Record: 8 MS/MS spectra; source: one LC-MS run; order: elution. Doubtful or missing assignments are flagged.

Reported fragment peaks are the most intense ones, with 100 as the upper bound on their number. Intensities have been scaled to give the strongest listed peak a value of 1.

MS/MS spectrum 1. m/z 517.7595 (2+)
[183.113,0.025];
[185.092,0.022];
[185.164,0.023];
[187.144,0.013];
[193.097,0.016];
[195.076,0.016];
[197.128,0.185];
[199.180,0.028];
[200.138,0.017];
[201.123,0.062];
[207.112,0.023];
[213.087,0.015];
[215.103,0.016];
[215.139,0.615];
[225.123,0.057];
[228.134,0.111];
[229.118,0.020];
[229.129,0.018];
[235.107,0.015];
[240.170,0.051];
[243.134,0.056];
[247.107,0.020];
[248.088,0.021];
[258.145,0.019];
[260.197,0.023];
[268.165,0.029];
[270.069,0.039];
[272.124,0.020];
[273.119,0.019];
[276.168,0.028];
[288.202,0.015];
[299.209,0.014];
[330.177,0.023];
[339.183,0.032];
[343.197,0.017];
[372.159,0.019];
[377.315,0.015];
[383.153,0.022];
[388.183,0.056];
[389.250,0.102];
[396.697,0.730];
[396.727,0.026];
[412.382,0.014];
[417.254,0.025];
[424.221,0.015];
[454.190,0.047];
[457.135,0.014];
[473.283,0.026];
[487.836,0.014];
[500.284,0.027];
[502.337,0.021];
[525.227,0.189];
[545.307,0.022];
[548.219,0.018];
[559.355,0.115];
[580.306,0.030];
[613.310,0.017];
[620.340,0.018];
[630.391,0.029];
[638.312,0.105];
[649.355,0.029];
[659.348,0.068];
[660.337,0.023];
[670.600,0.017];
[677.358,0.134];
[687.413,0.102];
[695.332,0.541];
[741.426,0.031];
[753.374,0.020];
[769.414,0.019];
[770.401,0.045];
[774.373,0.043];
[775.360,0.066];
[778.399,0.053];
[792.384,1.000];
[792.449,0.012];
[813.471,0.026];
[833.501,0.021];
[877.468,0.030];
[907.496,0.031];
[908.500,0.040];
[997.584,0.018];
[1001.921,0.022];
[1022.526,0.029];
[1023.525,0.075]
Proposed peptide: ELPGIAALND and a sodium ion in place of a proton (+21.982 Da), position not fixed by the fragments
Confidence: fairly high, 90%
Peaks accounted for: 270.069 y2+ +ND[Cation:Na], 383.153 y3+ +L, 454.190 y4+ +A, 525.227 y5+ +A, 638.312 y6+ +I, 695.332 y7+ +G, 792.384 y8+ +P, 243.134 b2+ +EL, 774.373 y8-H2O+, 775.360 y8-NH3+, 225.123 b2-H2O+, 215.139 a2+, 200.138 int. LN-CO, 228.134 int. LN, 268.165 int. LPG

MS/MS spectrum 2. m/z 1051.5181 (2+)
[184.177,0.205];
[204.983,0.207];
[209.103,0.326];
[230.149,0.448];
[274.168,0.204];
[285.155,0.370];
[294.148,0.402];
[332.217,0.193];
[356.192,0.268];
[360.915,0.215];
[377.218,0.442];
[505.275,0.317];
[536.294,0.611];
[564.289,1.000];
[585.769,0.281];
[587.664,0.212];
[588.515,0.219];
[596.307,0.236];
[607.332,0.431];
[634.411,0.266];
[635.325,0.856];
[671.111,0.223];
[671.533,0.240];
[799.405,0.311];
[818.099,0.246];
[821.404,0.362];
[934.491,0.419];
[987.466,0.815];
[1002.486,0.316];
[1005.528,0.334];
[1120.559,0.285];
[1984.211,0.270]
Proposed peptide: AVNAAHAWLADANLNGAFM[Oxidation]K selected as M+1
Confidence: fairly high, 95%
Peaks accounted for: 294.148 y2+ +M[Oxidation]K, 285.155 b3+ +AVN, 356.192 b4+ +A, 564.289 b6+ +AH, 635.325 b7+ +A, 821.404 b8+ +W, 934.491 b9+ +L, 1005.528 b10+ +A, 1120.559 b11+ +D, 230.149 y2-CH4SO+, 377.218 y3-CH4SO+, 505.275 y5-CH4SO+, 536.294 a6+, 607.332 a7+

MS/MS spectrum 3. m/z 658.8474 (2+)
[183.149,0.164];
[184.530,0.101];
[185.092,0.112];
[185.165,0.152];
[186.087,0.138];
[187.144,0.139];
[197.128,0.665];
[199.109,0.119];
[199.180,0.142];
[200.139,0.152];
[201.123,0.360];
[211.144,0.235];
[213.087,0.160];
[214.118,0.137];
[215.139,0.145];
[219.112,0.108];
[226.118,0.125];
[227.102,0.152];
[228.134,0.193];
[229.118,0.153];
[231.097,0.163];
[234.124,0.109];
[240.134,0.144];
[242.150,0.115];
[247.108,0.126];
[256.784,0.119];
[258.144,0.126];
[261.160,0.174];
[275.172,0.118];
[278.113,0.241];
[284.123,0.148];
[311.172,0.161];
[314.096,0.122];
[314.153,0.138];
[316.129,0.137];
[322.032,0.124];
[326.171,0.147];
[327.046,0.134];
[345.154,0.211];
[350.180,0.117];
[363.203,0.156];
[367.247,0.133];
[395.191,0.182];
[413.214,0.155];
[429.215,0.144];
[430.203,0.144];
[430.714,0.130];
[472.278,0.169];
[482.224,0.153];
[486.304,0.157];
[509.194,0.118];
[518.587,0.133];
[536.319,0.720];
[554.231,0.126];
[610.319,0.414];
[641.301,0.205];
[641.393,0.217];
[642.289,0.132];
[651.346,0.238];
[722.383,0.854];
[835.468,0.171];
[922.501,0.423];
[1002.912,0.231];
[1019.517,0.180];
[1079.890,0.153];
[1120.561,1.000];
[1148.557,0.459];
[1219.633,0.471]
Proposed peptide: PVTD[Dehydrated]SIADFITR
Confidence: fairly high, 85%
Lower-ranked matches: PVT[Dehydrated]DSIADFITR [very low, 5%]
The fragments leave the site open.
Peaks accounted for under the best match: 536.319 y4+, 651.346 y5+ +D, 722.383 y6+ +A, 835.468 y7+ +I, 922.501 y8+ +S, 1019.517 y9+ +D[Dehydrated], 1120.561 y10+ +T, 1219.633 y11+ +V, 610.319 y11++, 197.128 b2+ +PV, 395.191 b4+ +TD[Dehydrated], 482.224 b5+ +S

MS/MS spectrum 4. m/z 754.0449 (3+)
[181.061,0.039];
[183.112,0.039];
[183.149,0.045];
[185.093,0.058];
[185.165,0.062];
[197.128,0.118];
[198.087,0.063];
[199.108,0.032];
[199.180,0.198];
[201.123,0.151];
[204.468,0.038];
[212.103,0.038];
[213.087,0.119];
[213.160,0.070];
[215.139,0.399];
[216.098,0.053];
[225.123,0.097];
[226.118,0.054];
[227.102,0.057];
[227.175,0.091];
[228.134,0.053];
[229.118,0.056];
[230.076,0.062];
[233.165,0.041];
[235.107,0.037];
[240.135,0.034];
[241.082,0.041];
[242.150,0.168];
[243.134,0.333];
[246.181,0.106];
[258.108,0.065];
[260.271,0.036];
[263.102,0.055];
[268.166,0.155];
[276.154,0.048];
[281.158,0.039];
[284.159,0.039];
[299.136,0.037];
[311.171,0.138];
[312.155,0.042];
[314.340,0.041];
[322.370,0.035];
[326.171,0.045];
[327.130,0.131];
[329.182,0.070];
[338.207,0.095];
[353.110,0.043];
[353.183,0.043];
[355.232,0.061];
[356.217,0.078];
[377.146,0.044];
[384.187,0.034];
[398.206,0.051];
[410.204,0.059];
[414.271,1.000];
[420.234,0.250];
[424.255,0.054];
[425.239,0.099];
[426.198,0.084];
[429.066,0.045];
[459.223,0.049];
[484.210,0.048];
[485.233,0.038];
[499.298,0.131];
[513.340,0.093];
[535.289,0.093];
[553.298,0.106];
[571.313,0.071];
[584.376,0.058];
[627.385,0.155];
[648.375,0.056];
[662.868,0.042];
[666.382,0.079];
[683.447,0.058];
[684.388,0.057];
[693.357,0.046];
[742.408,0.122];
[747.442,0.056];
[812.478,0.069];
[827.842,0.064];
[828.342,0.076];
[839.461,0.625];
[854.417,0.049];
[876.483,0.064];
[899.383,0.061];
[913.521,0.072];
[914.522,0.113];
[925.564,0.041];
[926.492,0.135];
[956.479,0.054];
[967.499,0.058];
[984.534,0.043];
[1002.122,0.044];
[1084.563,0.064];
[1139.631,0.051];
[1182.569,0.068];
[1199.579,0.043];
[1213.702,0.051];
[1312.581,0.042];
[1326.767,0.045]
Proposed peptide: ELLQSIFDNN[Deamidated]GTSPDNVPAVK selected as M+1
Confidence: fairly high, 85%
Lower-ranked matches: none of these [very low, 15%]
Peaks accounted for: 246.181 y2+ +VK, 414.271 y4+ +PA, 513.340 y5+ +V, 627.385 y6+ +N, 742.408 y7+ +D, 839.461 y8+ +P, 420.234 y8++, 926.492 y9+ +S, 1084.563 y11+ +GT, 1199.579 y12+ +N[Deamidated], 243.134 b2+ +EL, 356.217 b3+ +L, 571.313 b5+ +QS, 684.388 b6+ +I, 1182.569 y12-NH3+, 225.123 b2-H2O+, 338.207 b3-H2O+, 553.298 b5-H2O+, 666.382 b6-H2O+, 215.139 a2+, 183.112 int. SI-H2O, 185.093 int. SP, 197.128 int. VP, 198.087 int. QS-H2O, 199.180 int. LL-CO, 201.123 int. SI, 213.087 int. PD, 216.098 int. QS, 227.175 int. LL, 230.076 int. DN, 235.107 int. FD-CO, 242.150 int. LQ, 263.102 int. FD, 268.166 int. VPA, 311.171 int. NVP, 327.130 int. PDN, 329.182 int. LQS, 355.232 int. LLQ, 377.146 int. FDN, 426.198 int. PDNV

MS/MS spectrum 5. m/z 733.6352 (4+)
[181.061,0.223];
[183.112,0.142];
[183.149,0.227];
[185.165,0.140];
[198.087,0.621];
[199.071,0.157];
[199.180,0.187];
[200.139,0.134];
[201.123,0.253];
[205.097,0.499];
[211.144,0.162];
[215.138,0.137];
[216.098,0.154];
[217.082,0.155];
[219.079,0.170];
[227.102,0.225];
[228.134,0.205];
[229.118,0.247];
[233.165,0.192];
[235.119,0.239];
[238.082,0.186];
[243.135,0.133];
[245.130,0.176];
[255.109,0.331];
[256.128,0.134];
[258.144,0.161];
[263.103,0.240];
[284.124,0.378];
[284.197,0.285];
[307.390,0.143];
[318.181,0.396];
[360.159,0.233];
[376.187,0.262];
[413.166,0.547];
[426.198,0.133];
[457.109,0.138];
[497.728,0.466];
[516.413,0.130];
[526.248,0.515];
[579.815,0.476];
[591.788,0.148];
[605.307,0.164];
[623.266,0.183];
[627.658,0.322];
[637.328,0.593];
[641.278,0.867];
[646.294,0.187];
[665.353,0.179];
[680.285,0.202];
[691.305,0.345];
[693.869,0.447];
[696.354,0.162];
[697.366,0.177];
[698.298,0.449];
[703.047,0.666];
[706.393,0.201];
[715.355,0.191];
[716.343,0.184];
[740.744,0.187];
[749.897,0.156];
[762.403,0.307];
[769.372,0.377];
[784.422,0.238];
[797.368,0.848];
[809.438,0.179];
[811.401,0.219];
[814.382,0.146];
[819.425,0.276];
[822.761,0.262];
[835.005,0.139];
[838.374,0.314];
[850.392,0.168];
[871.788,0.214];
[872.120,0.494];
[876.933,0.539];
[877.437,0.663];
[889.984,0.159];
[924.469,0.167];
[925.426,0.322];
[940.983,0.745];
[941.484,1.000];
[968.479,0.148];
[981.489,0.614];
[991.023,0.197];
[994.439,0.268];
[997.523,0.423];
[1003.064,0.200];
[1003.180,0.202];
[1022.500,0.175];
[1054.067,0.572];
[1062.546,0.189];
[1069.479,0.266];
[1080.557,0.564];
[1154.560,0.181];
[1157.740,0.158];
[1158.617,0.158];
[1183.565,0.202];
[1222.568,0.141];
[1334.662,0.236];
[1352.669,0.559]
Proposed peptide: FGLFDMILIKDNHIDAAGSVEEAIRR selected as M+1
Confidence: high, 99%
Peaks accounted for: 1158.617 y11+, 579.815 y11++, 637.328 y12++ +D, 693.869 y13++ +I, 762.403 y14++ +H, 819.425 y15++ +N, 876.933 y16++ +D, 940.983 y17++ +K, 627.658 y17+++, 997.523 y18++ +I, 665.353 y18+++, 1054.067 y19++ +L, 703.047 y19+++, 740.744 y20+++ +I, 784.422 y21+++ +M, 822.761 y22+++ +D, 871.788 y23+++ +F, 205.097 b2+ +FG, 318.181 b3+ +L, 198.087 int. AGS-H2O, 216.098 int. AGS, 360.159 int. DMI, 376.187 int. LFD, 872.120 y23+++ isotope, 877.437 y16++ isotope, 941.484 y17++ isotope

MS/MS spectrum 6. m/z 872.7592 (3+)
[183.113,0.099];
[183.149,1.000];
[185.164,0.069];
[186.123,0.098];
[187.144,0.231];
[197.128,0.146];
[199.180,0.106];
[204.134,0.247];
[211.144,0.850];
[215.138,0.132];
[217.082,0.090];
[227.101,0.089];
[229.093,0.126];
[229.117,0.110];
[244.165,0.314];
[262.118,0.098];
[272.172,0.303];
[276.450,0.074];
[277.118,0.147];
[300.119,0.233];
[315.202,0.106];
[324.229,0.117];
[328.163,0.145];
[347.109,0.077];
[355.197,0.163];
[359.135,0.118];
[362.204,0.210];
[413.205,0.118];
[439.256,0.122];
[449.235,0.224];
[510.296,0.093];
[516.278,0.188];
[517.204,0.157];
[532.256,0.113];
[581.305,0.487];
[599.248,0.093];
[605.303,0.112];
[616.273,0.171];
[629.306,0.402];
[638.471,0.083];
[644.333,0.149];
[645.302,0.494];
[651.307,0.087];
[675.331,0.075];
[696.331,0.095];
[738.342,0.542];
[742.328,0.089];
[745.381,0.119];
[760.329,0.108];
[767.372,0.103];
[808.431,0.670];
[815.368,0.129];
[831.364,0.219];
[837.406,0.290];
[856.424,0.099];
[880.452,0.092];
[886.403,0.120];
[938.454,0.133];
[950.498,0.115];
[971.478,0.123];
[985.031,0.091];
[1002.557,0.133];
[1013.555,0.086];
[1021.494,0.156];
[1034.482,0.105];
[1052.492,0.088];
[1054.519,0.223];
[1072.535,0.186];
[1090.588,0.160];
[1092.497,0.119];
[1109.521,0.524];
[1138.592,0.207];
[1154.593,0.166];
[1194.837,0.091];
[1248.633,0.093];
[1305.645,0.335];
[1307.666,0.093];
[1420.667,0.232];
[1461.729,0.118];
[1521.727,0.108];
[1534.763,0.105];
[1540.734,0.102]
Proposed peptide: ASFNNVMVTITDTLGNTVSW[Oxidation]SSAGK
Confidence: low, 40%
Lower-ranked matches: none of these [low, 60%]
Peaks accounted for: 204.134 y2+ +GK, 362.204 y4+ +SA, 449.235 y5+ +S, 651.307 y6+ +W[Oxidation], 738.342 y7+ +S, 837.406 y8+ +V, 938.454 y9+ +T, 1052.492 y10+ +N, 1109.521 y11+ +G, 186.123 y2-H2O+, 1034.482 y10-H2O+, 1092.497 y11-NH3+, 1305.645 y13-H2O+, 1420.667 y14-H2O+, 1521.727 y15-H2O+, 517.204 b5-NH3+, 616.273 b6-NH3+, 328.163 int. NNV

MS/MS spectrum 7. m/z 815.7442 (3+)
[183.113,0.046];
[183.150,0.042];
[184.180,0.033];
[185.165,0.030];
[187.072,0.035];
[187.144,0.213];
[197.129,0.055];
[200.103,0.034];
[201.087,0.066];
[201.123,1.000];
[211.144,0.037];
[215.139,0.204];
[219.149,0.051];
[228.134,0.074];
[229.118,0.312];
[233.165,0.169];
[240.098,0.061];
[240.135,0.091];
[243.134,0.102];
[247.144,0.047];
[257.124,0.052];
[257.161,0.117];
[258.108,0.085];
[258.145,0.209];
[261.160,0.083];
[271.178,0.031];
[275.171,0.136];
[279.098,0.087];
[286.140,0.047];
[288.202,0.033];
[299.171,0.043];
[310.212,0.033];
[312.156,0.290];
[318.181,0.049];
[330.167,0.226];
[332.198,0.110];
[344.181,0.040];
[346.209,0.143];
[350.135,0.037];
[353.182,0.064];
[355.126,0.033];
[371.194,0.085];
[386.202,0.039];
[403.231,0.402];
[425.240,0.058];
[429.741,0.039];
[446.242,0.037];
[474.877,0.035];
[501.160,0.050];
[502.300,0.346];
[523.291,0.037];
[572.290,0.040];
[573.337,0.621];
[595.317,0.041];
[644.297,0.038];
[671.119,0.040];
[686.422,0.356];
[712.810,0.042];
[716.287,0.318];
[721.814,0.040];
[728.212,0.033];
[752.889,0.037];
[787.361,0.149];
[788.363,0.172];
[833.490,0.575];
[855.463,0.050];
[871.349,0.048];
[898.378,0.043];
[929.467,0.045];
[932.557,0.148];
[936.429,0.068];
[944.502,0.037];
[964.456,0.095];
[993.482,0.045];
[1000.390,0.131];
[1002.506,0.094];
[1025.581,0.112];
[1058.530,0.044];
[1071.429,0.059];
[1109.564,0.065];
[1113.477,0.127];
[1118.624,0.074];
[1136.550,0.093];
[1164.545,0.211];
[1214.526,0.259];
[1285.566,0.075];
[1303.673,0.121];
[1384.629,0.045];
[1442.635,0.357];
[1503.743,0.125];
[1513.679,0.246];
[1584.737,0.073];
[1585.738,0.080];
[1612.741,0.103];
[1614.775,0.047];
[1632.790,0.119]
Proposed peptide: DITLEQLEAEYDAVFIAVGAQK with a sodium ion in place of a proton (+21.982 Da) (unlocalised)
Confidence: fairly high, 90%
Peaks accounted for: 275.171 y2+ +QK, 346.209 y3+ +A, 403.231 y4+ +G, 502.300 y5+ +V, 573.337 y6+ +A, 686.422 y7+ +I, 833.490 y8+ +F, 932.557 y9+ +V, 1118.624 y11+ +DA, 1503.743 y14+ +AE[Cation:Na]Y, 1632.790 y15+ +E, 1058.530 y19++, 229.118 b2+ +DI, 330.167 b3+ +T, 572.290 b5+ +LE, 1164.545 b10+, 1442.635 b12+ +YD, 1513.679 b13+ +A, 1612.741 b14+ +V, 257.161 y2-H2O+, 258.145 y2-NH3+, 386.202 y4-NH3+, 1614.775 y15-H2O+, 993.482 y18-NH3++, 312.156 b3-H2O+, 425.240 b4-H2O+, 201.123 a2+, 1136.550 a10+, 1584.737 a14+, 187.072 int. DA, 187.144 int. IT-CO, 197.129 int. IT-H2O, 200.103 int. AQ, 201.087 int. EA, 215.139 int. IT, 219.149 int. VF-CO, 228.134 int. AVG, 233.165 int. FI-CO, 240.098 int. EQ-H2O, 243.134 int. LE, 247.144 int. VF, 257.124 int. GAQ, 258.108 int. EQ, 261.160 int. FI, 279.098 int. YD, 286.140 int. DAV, 299.171 int. AVGA, 318.181 int. AVF, 332.198 int. FIA, 344.181 int. TLE, 350.135 int. YDA, 353.182 int. LEQ-H2O, 371.194 int. LEQ, 501.160 int. AE[Cation:Na]YD, 1585.738 a14+ isotope

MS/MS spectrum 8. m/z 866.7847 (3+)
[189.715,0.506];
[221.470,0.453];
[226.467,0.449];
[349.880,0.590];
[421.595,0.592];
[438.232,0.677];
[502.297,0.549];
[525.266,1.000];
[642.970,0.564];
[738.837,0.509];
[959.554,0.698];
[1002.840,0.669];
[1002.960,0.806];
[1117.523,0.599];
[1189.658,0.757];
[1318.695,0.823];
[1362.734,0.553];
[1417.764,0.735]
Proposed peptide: QGSAFYAPATSVVEMVESIVLDRK selected as M+1
Confidence: low, 60%
Lower-ranked matches: none of these [low, 40%]
Peaks accounted for: 959.554 y8+, 1189.658 y10+ +MV, 1318.695 y11+ +E, 1417.764 y12+ +V

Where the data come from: The sample derives from Chlorobaculum tepidum TLS. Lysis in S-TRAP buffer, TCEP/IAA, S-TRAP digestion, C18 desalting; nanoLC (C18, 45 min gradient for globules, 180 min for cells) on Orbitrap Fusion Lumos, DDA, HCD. Recorded for this sample: material: whole cell lysate; time: 20 hours post incubation. Proteins were digested with trypsin. MS2 fragmentation method: HCD.